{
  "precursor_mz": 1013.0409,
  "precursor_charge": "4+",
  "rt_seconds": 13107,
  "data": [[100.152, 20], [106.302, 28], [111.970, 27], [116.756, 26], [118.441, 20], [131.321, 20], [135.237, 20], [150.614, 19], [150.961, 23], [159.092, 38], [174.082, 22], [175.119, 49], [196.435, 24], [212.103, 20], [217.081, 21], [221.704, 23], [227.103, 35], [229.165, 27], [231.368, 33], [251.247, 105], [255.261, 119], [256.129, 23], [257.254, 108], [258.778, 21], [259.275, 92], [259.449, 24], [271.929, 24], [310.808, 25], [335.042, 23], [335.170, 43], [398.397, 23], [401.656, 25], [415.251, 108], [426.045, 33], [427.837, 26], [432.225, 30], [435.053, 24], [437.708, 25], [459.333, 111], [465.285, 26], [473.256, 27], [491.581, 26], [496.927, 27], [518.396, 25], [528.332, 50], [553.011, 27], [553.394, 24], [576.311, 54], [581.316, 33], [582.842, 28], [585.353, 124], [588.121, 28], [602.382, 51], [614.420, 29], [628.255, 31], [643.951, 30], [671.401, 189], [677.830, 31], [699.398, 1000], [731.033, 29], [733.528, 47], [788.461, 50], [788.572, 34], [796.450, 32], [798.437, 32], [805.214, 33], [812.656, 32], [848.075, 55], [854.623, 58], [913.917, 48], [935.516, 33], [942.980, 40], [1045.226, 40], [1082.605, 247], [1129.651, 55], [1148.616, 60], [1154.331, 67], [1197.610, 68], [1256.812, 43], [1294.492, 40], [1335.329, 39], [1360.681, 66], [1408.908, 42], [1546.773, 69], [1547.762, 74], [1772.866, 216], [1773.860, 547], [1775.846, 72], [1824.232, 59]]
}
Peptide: (+229.16)-GQLGNPPPGTIIDTEVTK(+229.16)PEWYDFFLVSQSVR
How sure: 0.90
Elemental formula: C181[13C]8H288N42[15N]2O54; Precursor mass error: -0.2 ppm; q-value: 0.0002; Observed mass: 4048.134 Da
Fragment annotation: 159.092 -> W immonium; 175.119 -> y1; 256.129 -> int. PGT; 415.251 -> b2; 528.332 -> b3; 576.311 -> y5; 585.353 -> b4; 671.401 -> a5; 699.398 -> b5; 788.461 -> y7; 796.450 -> b6; 935.516 -> y8; 1082.605 -> y9; 1148.616 -> b10; 1197.610 -> y10; 1360.681 -> y11; 1546.773 -> y12; 1772.866 -> y14

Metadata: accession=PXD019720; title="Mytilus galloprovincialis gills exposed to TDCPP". Sample organism: Mytilus galloprovincialis. Sample conditions: run type: fraction series; material: gills; mixed conditions: control, solvent control (acetone) and TDCPP 10 µg/L at 7 and 28 days; extract: high pH reversed-phase peptide fraction; fraction: fraction 7. Protease used: trypsin. Instrument: LTQ Orbitrap Elite.